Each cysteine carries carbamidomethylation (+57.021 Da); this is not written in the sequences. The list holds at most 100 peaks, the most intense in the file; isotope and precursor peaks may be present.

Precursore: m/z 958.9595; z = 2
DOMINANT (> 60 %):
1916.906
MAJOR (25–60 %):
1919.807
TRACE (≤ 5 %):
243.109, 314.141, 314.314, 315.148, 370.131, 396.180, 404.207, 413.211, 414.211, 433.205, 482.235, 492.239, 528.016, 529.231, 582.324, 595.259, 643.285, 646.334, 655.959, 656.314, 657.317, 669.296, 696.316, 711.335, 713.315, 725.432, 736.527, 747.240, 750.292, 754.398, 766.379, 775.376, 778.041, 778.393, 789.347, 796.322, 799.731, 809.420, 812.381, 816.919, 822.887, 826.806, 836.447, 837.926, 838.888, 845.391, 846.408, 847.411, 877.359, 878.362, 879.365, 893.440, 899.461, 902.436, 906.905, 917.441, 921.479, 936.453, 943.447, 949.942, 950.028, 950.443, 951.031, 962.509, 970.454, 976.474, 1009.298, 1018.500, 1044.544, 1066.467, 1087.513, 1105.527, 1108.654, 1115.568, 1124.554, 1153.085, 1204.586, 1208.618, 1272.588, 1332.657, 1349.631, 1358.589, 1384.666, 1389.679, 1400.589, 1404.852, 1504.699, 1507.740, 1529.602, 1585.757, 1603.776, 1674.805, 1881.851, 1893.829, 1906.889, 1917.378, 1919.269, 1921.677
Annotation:
y3: 404.21
y5: 646.33
y6: 775.38
y7: 846.41
y9: 1018.50
y10: 1105.53
y11: 1204.59
y13: 1332.66
y14: 1389.68
y15: 1504.70
y16: 1603.78
y17: 1674.81
b2: 243.11
b3: 314.14
b4: 413.21
b8: 713.32
b9: 812.38
b11: 970.45
b15: 1384.67
y10-H2O: 1087.51
y16-H2O: 1585.76
b4-NH3: 396.18
parent-H2O(2+): 949.94
parent-NH3(2+): 950.44
parent: 1916.91
b4 M+1: 414.21
y7 M+1: 847.41
Plausible peptides:
1. NQAVN[+0.9840]GGAVSATAELEQEK (0.85)
Precursor mass error: -4.1 ppm; Share of listed intensity explained: 65%; Backbone bonds with an ion: 14 of 18; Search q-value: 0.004; Organism: Periconia digitata; Residues the ladder does not order: N1-Q2, G7-A8, Q17-K19

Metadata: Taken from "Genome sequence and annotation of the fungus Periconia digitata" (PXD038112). Origin (species): Periconia digitata. Recorded for this sample: strain: Y3 (CNCM I-4278); material: mycelium. Enzyme used for proteolysis: trypsin. The instrument was timsTOF Pro.